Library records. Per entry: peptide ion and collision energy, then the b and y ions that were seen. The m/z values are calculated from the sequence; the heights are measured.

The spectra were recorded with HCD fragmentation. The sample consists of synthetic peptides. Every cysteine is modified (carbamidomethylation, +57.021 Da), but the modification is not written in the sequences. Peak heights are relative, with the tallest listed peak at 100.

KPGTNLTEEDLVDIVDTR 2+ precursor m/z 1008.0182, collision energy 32
175.119	9	y1
226.155	14	b2
276.167	100	y2
384.224	3	b4
391.194	7	y3
490.262	7	y4
498.267	5	b5
603.346	38	y5
611.351	8	b6
649.335	2	b12(2+)
706.849	5	b13(2+)
712.399	4	b7
718.373	14	y6
817.441	5	y7
841.441	11	b8
930.525	20	y8
943.971	34	y17(2+)
970.484	5	b9
1045.552	18	y9
1085.511	10	b10
1174.595	14	y10
1198.595	3	b11
1297.663	5	b12
1303.638	15	y11
1404.685	27	y12
1412.690	15	b13
1517.769	8	y13
1525.774	2	b14
1631.812	6	y14
1732.860	4	y15
1739.870	14	b16
1789.881	11	y16
1886.934	7	y17

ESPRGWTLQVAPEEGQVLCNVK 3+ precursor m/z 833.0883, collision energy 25
147.113	3	y1
217.082	1	b2
246.181	1	y2
360.224	3	y3
464.238	3	b8(2+)
520.255	8	y4
528.267	38	b9(2+)
577.801	46	b10(2+)
613.320	31	b11(2+)
633.339	11	y5
636.816	100	y11(2+)
661.846	2	b12(2+)
672.335	22	y12(2+)
713.337	2	b6
721.869	1	y13(2+)
726.367	2	b13(2+)
732.407	6	y6
785.898	2	y14(2+)
790.889	3	b14(2+)
814.384	4	b7
819.400	2	b15(2+)
860.466	2	y7
883.429	4	b16(2+)
917.487	13	y8
927.468	8	b8
932.963	7	b17(2+)
989.505	4	b18(2+)
1046.530	9	y9
1055.527	15	b9
1126.542	4	b20(2+)
1154.595	15	b10
1175.573	4	y10
1176.076	2	b21(2+)
1225.632	49	b11
1272.625	86	y11
1343.662	14	y12
1442.731	4	y13

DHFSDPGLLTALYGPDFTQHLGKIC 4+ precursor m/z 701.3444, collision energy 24
179.048	13	y1
253.093	3	b2
292.133	7	y2
400.162	1	b3
435.193	9	b8(2+)
439.220	2	y11(3+)
477.249	3	y4
491.735	13	b9(2+)
542.259	18	b10(2+)
550.277	3	y14(3+)
552.287	2	y9(2+)
577.777	14	b11(2+)
590.333	2	y5
602.221	5	b5
607.638	2	y16(3+)
609.800	1	y10(2+)
634.320	20	b12(2+)
645.333	3	y17(3+)
658.327	31	y11(2+)
686.838	100	y12(2+)
702.035	11	y19(3+)
715.851	7	b13(2+)
727.392	2	y6
744.362	4	b14(2+)
756.295	9	b7
768.369	95	y13(2+)
824.911	41	y14(2+)
860.430	23	y15(2+)
869.379	25	b8
896.448	2	y24(3+)
910.954	23	y16(2+)
967.496	4	y17(2+)
982.463	7	b9
1083.510	2	b10
1154.548	9	b11
1267.632	6	b12
1372.668	2	y12

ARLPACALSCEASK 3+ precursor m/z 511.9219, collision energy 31
147.113	5	y1
219.645	7	b4(2+)
228.146	3	b2
234.145	10	y2
255.163	6	b5(2+)
297.631	2	y5(2+)
305.182	12	y3
335.179	13	b6(2+)
341.147	5	y6(2+)
341.230	13	b3
370.697	28	b7(2+)
397.689	5	y7(2+)
427.239	4	b8(2+)
434.225	10	y4
438.282	1	b4
470.755	3	b9(2+)
509.319	46	b5
513.223	2	y9(2+)
550.771	1	b10(2+)
594.255	23	y5
650.810	1	b12(2+)
669.350	26	b6
681.287	100	y6
694.326	1	b13(2+)
740.387	55	b7
794.371	37	y7
853.471	5	b8
865.408	20	y8
940.503	1	b9
1025.439	2	y9
1096.476	1	y10
1100.534	1	b10

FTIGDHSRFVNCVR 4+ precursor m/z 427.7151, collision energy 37
175.119	45	y1
249.123	6	b2
274.187	3	y2
392.201	11	y9(3+)
434.218	7	y3
449.551	2	y11(3+)
475.753	4	y7(2+)
519.269	27	y8(2+)
548.261	9	y4
587.799	90	y9(2+)
645.312	10	y10(2+)
647.329	4	y5
673.823	100	y11(2+)
730.365	4	y12(2+)
794.398	18	y6

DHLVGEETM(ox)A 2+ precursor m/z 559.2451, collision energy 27
237.090	100	y2
253.093	55	b2
326.158	2	b6(2+)
338.138	42	y3
366.177	74	b3
390.680	6	b7(2+)
441.204	25	b8(2+)
465.246	65	b4
467.181	5	y4
514.721	22	b9(2+)
522.267	15	b5
651.310	48	b6
653.245	7	y6
780.352	64	b7
865.397	2	y8
881.400	68	b8
1028.435	5	b9

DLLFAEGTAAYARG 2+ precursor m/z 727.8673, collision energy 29
229.118	93	b2
232.140	4	y2
303.178	11	y3
342.202	86	b3
466.241	20	y4
483.736	1	y10(2+)
489.271	15	b4
537.278	24	y5
557.270	5	y11(2+)
560.308	12	b5
608.315	25	y6
613.812	4	y12(2+)
670.354	1	y13(2+)
689.350	5	b6
690.351	3	b13(2+)
709.363	21	y7
746.372	1	b7
766.384	88	y8
847.420	2	b8
895.427	75	y9
966.464	100	y10
989.494	1	b10
1113.532	69	y11
1226.616	9	y12

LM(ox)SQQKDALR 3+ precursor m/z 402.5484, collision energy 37
175.119	79	y1
261.127	9	b2
288.203	17	y2
301.685	4	y5(2+)
348.159	3	b3
359.240	100	y3
365.714	2	y6(2+)
473.259	13	y8(2+)
474.267	99	y4
602.362	55	y5
730.421	59	y6
858.479	11	y7
945.511	7	y8

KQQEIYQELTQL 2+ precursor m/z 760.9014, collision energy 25
132.102	3	y1
257.161	6	b2
260.160	94	y2
361.208	80	y3
385.219	11	b3
395.708	3	b6(2+)
459.738	10	b7(2+)
474.292	16	y4
514.262	19	b4
524.259	60	b8(2+)
580.801	33	b9(2+)
603.335	11	y5
627.346	100	b5
631.325	75	b10(2+)
695.354	27	b11(2+)
731.393	14	y6
790.409	48	b6
894.457	19	y7
918.468	42	b7
1007.541	2	y8
1047.510	70	b8
1160.595	84	b9
1261.642	56	b10
1389.701	2	b11

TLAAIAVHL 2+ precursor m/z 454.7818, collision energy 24
132.102	45	y1
215.139	47	b2
269.161	16	y2
286.176	12	b3
347.716	2	y7(2+)
357.213	6	b4
368.229	3	y3
404.258	2	y8(2+)
439.266	8	y4
552.350	13	y5
623.388	21	y6
694.425	100	y7
777.462	9	b8

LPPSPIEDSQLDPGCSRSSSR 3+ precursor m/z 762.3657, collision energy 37
175.119	6	y1
211.144	13	b2
395.229	2	b4
436.215	2	y4
497.230	100	y9(2+)
611.286	1	y11(2+)
675.315	2	y12(2+)
718.831	10	y13(2+)
776.344	6	y14(2+)
840.866	11	y15(2+)
897.408	4	y16(2+)
945.934	6	y17(2+)
989.450	3	y18(2+)
993.453	18	y9
1037.977	5	y19(2+)